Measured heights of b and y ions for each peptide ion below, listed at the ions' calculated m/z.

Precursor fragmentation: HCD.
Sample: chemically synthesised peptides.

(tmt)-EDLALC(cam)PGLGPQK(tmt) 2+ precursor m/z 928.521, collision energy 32
359.213	230	b1
376.276	430	y1
463.287	50	y7^2
474.240	999	b2
504.334	30	y2
543.302	20	y8^2
587.324	470	b3
601.387	460	y3
771.445	579	b5
828.514	130	y6
925.567	829	y7
931.476	430	b6
1085.598	270	y8
1198.682	160	y9
1255.655	50	b10
1269.719	70	y10
1382.803	60	y11
1480.767	20	b12
1497.830	20	y12

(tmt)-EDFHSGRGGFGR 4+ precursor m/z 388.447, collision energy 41
175.119	290	y1
232.140	90	y2
310.827	50	y9^3
325.180	10	y6^2
353.691	60	y7^2
359.213	270	b1
379.209	40	y3
379.687	30	b4^2
397.207	380	y8^2
436.230	70	y4
465.736	80	y9^2
474.240	999	b2
493.252	300	y5
539.271	10	y10^2
621.308	100	b3
758.367	10	b4

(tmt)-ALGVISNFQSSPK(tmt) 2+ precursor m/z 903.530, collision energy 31
301.207	360	b1
376.276	110	y1
414.291	310	b2
471.313	320	b3
473.328	999	y2
560.361	260	y3
570.381	629	b4
647.393	310	y4
683.465	430	b5
753.430	10	y12^2
770.497	160	b6
775.451	170	y5
884.540	180	b7
922.520	140	y6
1031.609	150	b8
1036.562	130	y7
1123.594	400	y8
1159.667	160	b9
1236.679	270	y9
1246.699	130	b10
1333.731	180	b11
1335.747	50	y10
1392.768	190	y11
1505.853	110	y12

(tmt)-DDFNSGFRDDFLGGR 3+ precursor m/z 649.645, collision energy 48
175.119	629	y1
232.140	120	y2
289.162	340	y3
345.197	350	b1
402.246	160	y4
460.224	999	b2
549.314	460	y5
584.783	10	b8^2
607.292	220	b3
613.799	10	y11^2
642.296	50	b9^2
664.341	180	y6
699.810	190	b10^2
721.335	140	b4
744.355	40	y13^2
773.344	10	b11^2
779.368	110	y7
808.367	50	b5
865.389	70	b6
1012.457	20	b7

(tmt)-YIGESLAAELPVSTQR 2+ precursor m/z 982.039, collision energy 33
175.119	285	y1
393.234	999	b1
491.257	143	y4
506.318	571	b2
563.339	143	b3
687.378	500	y6
692.382	357	b4
779.414	285	b5
800.462	428	y7
892.498	214	b6
929.505	143	y8
963.535	285	b7
1000.542	214	y9
1034.572	143	b8
1071.579	214	y10
1163.615	285	b9
1184.663	71	y11
1271.695	143	y12
1276.699	214	b10
1457.759	214	y14
1570.844	143	y15

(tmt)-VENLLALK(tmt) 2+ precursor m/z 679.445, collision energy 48
329.239	549	b1
376.276	589	y1
458.281	609	b2
489.360	300	y2
560.397	300	y3
572.324	999	b3
673.481	130	y4
685.408	559	b4
786.565	30	y5
798.492	290	b5
869.529	140	b6
900.608	20	y6
982.613	10	b7
1029.651	20	y7

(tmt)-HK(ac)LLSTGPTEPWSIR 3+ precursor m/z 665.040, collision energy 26
175.119	100	y1
269.171	280	b2^2
288.203	40	y2
325.713	979	b3^2
329.687	180	y5^2
367.229	90	b1
375.235	100	y3
382.255	789	b4^2
425.771	290	b5^2
493.259	529	y8^2
504.806	180	b7^2
521.769	200	y9^2
537.335	280	b2
561.314	60	y4
572.293	90	y10^2
603.856	80	b9^2
650.419	549	b3
658.367	999	y5
668.377	100	b10^2
763.503	490	b4
787.410	190	y6
850.535	170	b5
888.457	180	y7
951.582	110	b6
985.510	609	y8
1008.604	170	b7
1042.532	390	y9
1143.579	200	y10
1230.611	170	y11
1343.695	40	y12

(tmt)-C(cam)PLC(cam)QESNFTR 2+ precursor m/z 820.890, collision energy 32
175.119	263	y1
390.201	841	b1
600.338	158	b3
624.310	210	y5
626.293	105	y10^2
753.353	53	y6
760.368	158	b4
881.411	53	y7
888.427	105	b5
1017.469	105	b6
1041.442	158	y8
1104.502	53	b7
1218.544	105	b8
1251.579	999	y10
1365.613	53	b9
1466.661	105	b10

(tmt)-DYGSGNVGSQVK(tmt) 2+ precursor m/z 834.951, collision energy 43
345.197	999	b1
376.276	639	y1
475.344	280	y2
508.260	190	b2
565.282	190	b3
603.403	80	y3
652.314	150	b4
690.435	80	y4
709.335	180	b5
747.456	260	y5
823.378	649	b6
846.525	70	y6
922.447	150	b7
960.568	30	y7
979.468	110	b8
1017.589	60	y8
1066.500	100	b9
1161.642	50	y10
1194.559	90	b10
1324.706	40	y11